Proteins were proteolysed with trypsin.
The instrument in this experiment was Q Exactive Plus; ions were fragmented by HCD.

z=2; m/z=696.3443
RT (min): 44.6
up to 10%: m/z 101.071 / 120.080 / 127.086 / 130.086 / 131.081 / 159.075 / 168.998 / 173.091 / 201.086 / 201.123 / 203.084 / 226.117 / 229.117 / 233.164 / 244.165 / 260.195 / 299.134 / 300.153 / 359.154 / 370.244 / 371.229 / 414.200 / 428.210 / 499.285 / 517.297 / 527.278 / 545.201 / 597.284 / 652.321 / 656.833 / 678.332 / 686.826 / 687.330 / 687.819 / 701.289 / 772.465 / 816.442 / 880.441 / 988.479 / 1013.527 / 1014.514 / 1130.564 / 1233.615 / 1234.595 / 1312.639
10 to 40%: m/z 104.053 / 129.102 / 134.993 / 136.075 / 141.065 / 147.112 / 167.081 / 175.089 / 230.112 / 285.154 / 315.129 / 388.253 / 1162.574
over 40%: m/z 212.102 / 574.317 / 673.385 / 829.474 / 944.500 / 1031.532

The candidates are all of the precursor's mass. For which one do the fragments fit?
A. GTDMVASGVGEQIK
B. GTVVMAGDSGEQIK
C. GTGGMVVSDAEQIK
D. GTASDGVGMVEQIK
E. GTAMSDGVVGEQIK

Result: E, GTAMSDGVVGEQIK.

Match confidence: 99%
Explained peaks: 147.112 = y1 +K, 260.195 = y2 +I, 388.253 = y3 +Q, 517.297 = y4 +E, 574.317 = y5 +G, 673.385 = y6 +V, 829.474 = y8 +GV, 944.500 = y9 +D, 1031.532 = y10 +S, 1162.574 = y11 +M, 1233.615 = y12 +A, 159.075 = b2 +GT, 230.112 = b3 +A, 129.102 = y1-H2O, 130.086 = y1-NH3, 370.244 = y3-H2O, 371.229 = y3-NH3, 499.285 = y4-H2O, 1013.527 = y10-H2O, 1014.514 = y10-NH3, 141.065 = b2-H2O, 212.102 = b3-H2O, 545.201 = b6-H2O, 701.289 = b8-H2O, 131.081 = a2, 173.091 = int TA, 175.089 = int AM-CO, 203.084 = int AM, 315.129 = int GEQ, 359.154 = int SDGV, 428.210 = int GEQI, 101.071 = Imm-Q, 104.053 = Imm-M